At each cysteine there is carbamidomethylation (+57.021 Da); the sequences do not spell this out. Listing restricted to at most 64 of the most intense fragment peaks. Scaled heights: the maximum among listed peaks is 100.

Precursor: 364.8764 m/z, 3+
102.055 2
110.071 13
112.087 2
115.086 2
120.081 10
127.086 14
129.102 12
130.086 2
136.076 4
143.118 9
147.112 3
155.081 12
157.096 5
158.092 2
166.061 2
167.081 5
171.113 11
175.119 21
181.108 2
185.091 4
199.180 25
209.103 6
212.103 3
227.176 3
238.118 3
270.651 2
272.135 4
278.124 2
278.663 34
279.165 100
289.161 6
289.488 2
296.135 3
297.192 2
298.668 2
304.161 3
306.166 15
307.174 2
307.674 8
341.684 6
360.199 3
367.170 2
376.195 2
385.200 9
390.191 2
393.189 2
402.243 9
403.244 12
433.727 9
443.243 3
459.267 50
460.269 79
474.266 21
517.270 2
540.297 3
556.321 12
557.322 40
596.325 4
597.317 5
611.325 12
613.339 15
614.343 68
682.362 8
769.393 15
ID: LLPSAHAVER, very strong
Mods: none
Chemical formula: C48H81N15O14
Calculated monoisotopic mass: 1091.6087 Da
Intensity explained: 24%
Bonds covered: 7 of 9
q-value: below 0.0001
From protein: Aminoglycoside phosphotransferase domain-containing protein (DPMN_187918, A0A9D4DQD2)
Neutral mass: 1091.607 Da
Order not shown by the fragments: A7-V8
Marked peaks:
102.055 2 immonium E
110.071 13 immonium H
112.087 2 immonium R-NH3
115.086 2 none
120.081 10 none
127.086 14 none
129.102 12 none
130.086 2 none
136.076 4 none
143.118 9 none
147.112 3 none
155.081 12 none
157.096 5 none
158.092 2 y1-NH3
166.061 2 none
167.081 5 none
171.113 11 none
175.119 21 y1
181.108 2 none
185.091 4 none
199.180 25 a2
209.103 6 none
212.103 3 none
227.176 3 b2
238.118 3 none
270.651 2 none
272.135 4 none
278.124 2 int SAH-H2O
278.663 34 none
279.165 100 none
289.161 6 none
289.488 2 y8+++
296.135 3 int SAH
297.192 2 none
298.668 2 none
304.161 3 y2
306.166 15 y5++
307.174 2 none
307.674 8 none
341.684 6 y6++
360.199 3 none
367.170 2 int SAHA
376.195 2 y7-H2O++
385.200 9 y7++
390.191 2 none
393.189 2 int PSAH
402.243 9 none
403.244 12 none
433.727 9 y8++
443.243 3 none
459.267 50 none
460.269 79 none
474.266 21 y4
517.270 2 none
540.297 3 none
556.321 12 none
557.322 40 none
596.325 4 none
597.317 5 none
611.325 12 y5
613.339 15 none
614.343 68 none
682.362 8 y6
769.393 15 y7

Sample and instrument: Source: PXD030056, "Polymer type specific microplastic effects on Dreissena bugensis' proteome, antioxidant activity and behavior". The sample was sourced from Dreissena rostriformis bugensis. Sample conditions: material: digestive gland. Protein cleavage by trypsin. The mass spectrometer used for acquisition was Q Exactive HF-X.